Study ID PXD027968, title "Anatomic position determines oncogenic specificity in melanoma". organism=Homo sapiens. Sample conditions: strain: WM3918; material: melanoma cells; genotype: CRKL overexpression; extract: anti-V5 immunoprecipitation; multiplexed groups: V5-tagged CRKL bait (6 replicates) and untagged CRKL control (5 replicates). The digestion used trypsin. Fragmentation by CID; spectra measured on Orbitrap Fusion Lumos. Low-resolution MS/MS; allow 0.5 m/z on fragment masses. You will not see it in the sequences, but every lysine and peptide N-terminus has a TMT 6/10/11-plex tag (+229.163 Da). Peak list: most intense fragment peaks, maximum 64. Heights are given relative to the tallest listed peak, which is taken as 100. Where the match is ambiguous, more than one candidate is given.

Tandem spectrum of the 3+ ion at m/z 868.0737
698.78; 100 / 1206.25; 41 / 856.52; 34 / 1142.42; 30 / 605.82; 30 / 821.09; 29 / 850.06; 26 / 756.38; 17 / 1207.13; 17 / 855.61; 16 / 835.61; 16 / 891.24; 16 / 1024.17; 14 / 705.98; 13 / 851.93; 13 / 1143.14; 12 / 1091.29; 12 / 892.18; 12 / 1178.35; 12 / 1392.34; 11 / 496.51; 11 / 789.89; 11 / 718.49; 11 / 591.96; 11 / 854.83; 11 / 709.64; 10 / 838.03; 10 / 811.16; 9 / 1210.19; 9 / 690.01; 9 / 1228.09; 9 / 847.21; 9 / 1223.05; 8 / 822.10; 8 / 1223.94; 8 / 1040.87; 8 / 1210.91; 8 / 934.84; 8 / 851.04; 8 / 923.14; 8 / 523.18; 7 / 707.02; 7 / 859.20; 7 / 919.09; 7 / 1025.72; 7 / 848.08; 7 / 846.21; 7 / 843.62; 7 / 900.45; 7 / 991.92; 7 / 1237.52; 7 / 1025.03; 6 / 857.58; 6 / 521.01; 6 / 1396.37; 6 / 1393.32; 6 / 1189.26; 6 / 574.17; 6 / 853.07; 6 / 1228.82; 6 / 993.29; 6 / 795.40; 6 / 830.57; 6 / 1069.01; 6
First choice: QYANDNGVDGEWTYDD[Dehydrated]ATK
Probability: 30%
Also possible: QYANDNGVDGEWTYD[Dehydrated]DATK 25%; QYANDNGVDGEWTYDDAT[Dehydrated]K 25%; QYANDNGVDGEWT[Dehydrated]YDDATK 5%
Neutral mass: 2601.199 Da
Annotation (top candidate):
496.51,b7²⁺
521.01,b2
591.96,b3
605.82,y8²⁺
698.78,y10²⁺
705.98,b4
707.02,b4 iso1
756.38,y11²⁺
789.89,b12²⁺
821.09,b5
822.10,b5 iso1
891.24,y14²⁺
923.14,y6
1024.17,y7
1025.03,y7 iso1
1091.29,b8
1189.26,b9-NH3
1206.25,b9
1207.13,b9 iso1
1210.19,y8
1392.34,b11
1393.32,b11 iso1
1396.37,y10